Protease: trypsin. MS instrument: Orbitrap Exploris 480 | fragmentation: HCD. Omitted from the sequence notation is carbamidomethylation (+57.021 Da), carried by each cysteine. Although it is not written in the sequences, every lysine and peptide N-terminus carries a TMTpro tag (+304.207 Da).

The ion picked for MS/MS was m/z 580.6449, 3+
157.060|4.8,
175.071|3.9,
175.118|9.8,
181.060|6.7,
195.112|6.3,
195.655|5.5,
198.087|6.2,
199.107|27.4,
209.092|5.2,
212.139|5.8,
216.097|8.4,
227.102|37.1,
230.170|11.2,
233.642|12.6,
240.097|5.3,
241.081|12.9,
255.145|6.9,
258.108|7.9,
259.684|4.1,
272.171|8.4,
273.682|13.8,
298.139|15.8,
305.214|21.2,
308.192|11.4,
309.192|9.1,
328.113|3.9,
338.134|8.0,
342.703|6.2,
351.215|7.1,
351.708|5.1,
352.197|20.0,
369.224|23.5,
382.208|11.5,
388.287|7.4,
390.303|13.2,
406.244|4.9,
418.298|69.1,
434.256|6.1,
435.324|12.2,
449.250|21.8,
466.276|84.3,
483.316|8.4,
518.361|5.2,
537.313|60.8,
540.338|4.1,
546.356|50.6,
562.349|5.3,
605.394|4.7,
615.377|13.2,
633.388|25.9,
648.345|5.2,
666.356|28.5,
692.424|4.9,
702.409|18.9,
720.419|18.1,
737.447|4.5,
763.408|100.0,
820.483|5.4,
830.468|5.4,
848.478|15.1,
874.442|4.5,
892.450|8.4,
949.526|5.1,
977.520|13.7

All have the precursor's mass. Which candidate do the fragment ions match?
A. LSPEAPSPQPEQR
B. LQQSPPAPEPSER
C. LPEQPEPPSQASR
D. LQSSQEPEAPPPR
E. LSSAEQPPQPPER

Answer: D

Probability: 99%
Peak labels: int. SS-H2O at 157.06 | int. SS at 175.07 | y1 at 175.12 | int. PP at 195.11 | int. QS-H2O at 198.09 | int. EP-CO at 199.11 | int. EP-H2O at 209.09 | int. QS at 216.10 | int. EP at 227.10 | y4^2 at 233.64 | int. QE-H2O at 240.10 | y2-NH3 at 255.15 | int. QE at 258.11 | y2 at 272.17 | int. PEA at 298.14 | intact tag at 305.21 | y3-H2O at 351.22 | y3-NH3 at 352.20 | y3 at 369.22 | y7^2 at 382.21 | a1 at 390.30 | b1 at 418.30 | y4-NH3 at 449.25 | y4 at 466.28 | a2 at 518.36 | y5 at 537.31 | b2 at 546.36 | a3 at 605.39 | b3-H2O at 615.38 | b3 at 633.39 | y6-H2O at 648.35 | y6 at 666.36 | a4 at 692.42 | b4-H2O at 702.41 | b4 at 720.42 | y7 at 763.41 | a5 at 820.48 | b5-H2O at 830.47 | b5 at 848.48 | y8-H2O at 874.44 | y8 at 892.45 | a6 at 949.53 | b6 at 977.52